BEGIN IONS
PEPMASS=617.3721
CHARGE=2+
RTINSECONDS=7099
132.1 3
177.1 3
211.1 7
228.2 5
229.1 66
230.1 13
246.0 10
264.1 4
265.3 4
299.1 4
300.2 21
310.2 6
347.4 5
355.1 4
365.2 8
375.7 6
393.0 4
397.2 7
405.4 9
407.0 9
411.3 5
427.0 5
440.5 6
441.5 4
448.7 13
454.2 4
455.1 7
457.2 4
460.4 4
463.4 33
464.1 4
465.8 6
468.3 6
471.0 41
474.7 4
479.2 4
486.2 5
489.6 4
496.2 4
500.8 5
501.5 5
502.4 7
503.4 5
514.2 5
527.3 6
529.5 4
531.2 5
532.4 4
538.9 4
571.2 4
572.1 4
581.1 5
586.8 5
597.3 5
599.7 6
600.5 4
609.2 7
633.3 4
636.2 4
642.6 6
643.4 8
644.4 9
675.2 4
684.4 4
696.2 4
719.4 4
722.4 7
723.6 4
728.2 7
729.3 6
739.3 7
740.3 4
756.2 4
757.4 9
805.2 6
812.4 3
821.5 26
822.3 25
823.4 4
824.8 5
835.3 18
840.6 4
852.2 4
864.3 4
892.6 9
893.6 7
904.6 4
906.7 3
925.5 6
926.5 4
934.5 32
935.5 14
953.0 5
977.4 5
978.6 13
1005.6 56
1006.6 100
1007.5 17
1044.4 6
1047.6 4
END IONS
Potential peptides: {"GIHGPFLVIAPL": "near certain"}
Mods: none
Bond coverage: 6 of 11
Peptide ends: one end was not made by the enzyme
What each peak is:
* 229.1 = y2
* 1005.6 = b10
* 934.5 = b9
* 821.5 = b8
* 300.2 = y3
* 935.5 = b9 M+1
* 365.2 = b4
* 722.4 = b7
* 132.1 = y1

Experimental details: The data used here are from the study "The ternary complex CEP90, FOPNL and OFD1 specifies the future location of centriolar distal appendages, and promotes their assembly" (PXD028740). Sampled organism(s): Homo sapiens. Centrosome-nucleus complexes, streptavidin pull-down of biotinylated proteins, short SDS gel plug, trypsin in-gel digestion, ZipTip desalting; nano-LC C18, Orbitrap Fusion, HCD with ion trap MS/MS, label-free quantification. Conditions of this sample: strain: HEK293 Flp-In T-REx; material: centrosome-nucleus complexes; extract: streptavidin pull-down (BioID). Proteins were cut into peptides with trypsin. Tandem mass spectra were obtained on Orbitrap Fusion by means of CID fragmentation. Fragment masses are of low resolution, good to about 0.5 m/z.